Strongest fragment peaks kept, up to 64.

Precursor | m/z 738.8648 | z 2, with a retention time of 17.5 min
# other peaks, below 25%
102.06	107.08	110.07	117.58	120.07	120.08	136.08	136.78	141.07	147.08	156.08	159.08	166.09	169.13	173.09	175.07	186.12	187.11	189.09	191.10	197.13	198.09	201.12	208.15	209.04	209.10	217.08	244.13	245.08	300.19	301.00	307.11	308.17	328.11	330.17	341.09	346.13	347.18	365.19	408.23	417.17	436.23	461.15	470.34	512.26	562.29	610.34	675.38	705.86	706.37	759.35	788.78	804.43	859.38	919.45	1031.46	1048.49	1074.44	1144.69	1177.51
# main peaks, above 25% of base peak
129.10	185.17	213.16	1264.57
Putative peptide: LVSEEDEIRQSAT
Posterior probability: 99%
Formula: C60H101N17O26; Precursor error: +3.2 ppm; Explained intensity: 59%; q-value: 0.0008; Organism: Nitrospira moscoviensis; Termini: one end was not made by the enzyme
Fragment assignments:
mz,ion
102.06,y1-H2O+
120.07,y1+
141.07,internal SA-H2O
159.08,internal SA
173.09,y2-H2O+
185.17,a2+
187.11,internal VS
189.09,internal SE-CO
191.10,y2+
213.16,b2+
217.08,internal SE
245.08,internal ED
300.19,b3+
328.11,internal SEE-H2O
346.13,internal SEE
461.15,internal SEED
562.29,y5+
675.38,y6+
804.43,y7+
919.45,y8+
1031.46,y9-NH3+
1048.49,y9+
1264.57,y11+

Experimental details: The sample comes from Nitrospira moscoviensis. The sample: strain: M-1; genome: NZ_CP011801.1; material: cells; medium: NOB mineral salts medium with nitrite; setting: membrane bioreactor, steady state; extract: membrane protein fraction (DDM solubilised). The digestion used chymotrypsin. Recorded on Q Exactive.